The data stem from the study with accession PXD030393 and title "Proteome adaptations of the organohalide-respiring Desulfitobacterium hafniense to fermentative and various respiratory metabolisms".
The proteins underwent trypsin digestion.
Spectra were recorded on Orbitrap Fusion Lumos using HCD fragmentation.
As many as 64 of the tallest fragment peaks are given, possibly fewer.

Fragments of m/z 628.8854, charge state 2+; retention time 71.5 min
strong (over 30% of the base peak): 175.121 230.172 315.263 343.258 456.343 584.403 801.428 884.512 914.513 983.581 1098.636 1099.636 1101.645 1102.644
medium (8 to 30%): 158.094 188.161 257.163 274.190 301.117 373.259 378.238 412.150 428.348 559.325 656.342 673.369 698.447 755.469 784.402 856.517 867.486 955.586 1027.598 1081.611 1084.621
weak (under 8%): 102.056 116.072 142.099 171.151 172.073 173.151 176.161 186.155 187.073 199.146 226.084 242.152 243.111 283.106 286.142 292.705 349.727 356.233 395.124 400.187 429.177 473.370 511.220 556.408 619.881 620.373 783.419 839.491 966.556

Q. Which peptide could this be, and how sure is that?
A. {"[TMT6plex]-LIQNGEVVR": 0.99}

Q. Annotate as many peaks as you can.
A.
175.12 → y1+
274.19 → y2+
373.26 → y3+
559.33 → y5+
673.37 → y6+
801.43 → y7+
914.51 → y8+
343.26 → b1+
456.34 → b2+
584.40 → b3+
698.45 → b4+
755.47 → b5+
884.51 → b6+
983.58 → b7+
158.09 → y1-NH3+
257.16 → y2-NH3+
356.23 → y3-NH3+
656.34 → y6-NH3+
783.42 → y7-H2O+
784.40 → y7-NH3+
867.49 → b6-NH3+
966.56 → b7-NH3+
315.26 → a1+
428.35 → a2+
556.41 → a3+
856.52 → a6+
955.59 → a7+
619.88 → prec-H2O++
620.37 → prec-NH3++
171.15 → int VV-CO
172.07 → int NG
187.07 → int GE
199.15 → int VV
242.15 → int IQ
243.11 → int QN
283.11 → int NGE-H2O
286.14 → int GEV
301.12 → int NGE
400.19 → int NGEV
429.18 → int QNGE
102.06 → Imm-E
230.17 → intact tag

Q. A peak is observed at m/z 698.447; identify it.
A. m/z 698.447 is due to b4+, that is, the first 4 residues (LIQN), charge 1+.

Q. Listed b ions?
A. b1, b2, b3, b4, b5, b6 and b7.